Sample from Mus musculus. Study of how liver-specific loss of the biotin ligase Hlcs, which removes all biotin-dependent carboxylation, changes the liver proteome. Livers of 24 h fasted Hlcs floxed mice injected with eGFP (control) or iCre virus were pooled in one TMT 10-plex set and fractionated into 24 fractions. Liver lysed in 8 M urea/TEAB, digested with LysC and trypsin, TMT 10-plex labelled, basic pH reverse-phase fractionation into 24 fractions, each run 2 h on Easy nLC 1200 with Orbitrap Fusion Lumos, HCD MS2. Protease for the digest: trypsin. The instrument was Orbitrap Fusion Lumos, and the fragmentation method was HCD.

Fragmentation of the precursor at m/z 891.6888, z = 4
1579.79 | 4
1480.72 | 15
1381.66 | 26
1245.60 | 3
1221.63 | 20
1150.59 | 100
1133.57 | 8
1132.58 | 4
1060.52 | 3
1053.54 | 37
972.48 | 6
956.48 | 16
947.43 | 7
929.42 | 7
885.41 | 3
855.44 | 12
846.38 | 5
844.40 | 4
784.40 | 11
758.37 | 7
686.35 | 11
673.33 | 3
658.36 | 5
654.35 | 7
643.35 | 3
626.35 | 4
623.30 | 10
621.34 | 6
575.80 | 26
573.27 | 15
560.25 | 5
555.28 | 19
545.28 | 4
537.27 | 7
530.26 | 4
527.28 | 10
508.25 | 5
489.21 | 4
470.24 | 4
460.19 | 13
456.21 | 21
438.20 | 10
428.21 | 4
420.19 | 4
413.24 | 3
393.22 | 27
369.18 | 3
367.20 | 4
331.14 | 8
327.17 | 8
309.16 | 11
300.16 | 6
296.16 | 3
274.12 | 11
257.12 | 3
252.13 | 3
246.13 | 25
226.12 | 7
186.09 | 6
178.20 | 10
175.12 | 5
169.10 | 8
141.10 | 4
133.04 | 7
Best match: C(+57.02)LGELIC(+57.02)TLNAANVPAGTEVVC(+57.02)APPTAYIDFAR (confident, 99%)
Chemical formula: C155H247N41O49S3 | Mass error: +0.1 ppm | Explained intensity: 83% | Backbone bonds with an ion: 22 of 32 | Taxon: Mus musculus | Measured neutral mass: 3562.726 Da | Residues whose order the peaks leave open: C1-L2, N10-A11, A12-E19, F31-A32
Assignments: 175.12 y_1, 393.22 y_3, 508.25 y_4, 621.34 y_5, 784.40 y_6, 855.44 y_7, 956.48 y_8, 1053.54 y_9, 1150.59 y_10, 575.80 y_10^2, 1221.63 y_11, 1381.66 y_12, 1480.72 y_13, 1579.79 y_14, 274.12 b_2, 331.14 b_3, 460.19 b_4, 573.27 b_5, 686.35 b_6, 846.38 b_7, 947.43 b_8, 1060.52 b_9, 1245.60 b_11, 1132.58 y_10-H2O, 1133.57 y_10-NH3, 929.42 b_8-H2O, 133.04 a_1, 246.13 a_2, 545.28 a_5, 658.36 a_6, 141.10 int(PA-CO), 169.10 int(PA), 186.09 int(NA), 226.12 int(PAG), 257.12 int(NAA), 296.16 int(PPT), 300.16 int(LGE), 327.17 int(PAGT), 367.20 int(APPT), 413.24 int(LGEL), 456.21 int(PAGTE), 489.21 int(C(+57.02)TLN), 530.26 int(PPTAY), 555.28 int(PAGTEV), 643.35 int(PPTAYI)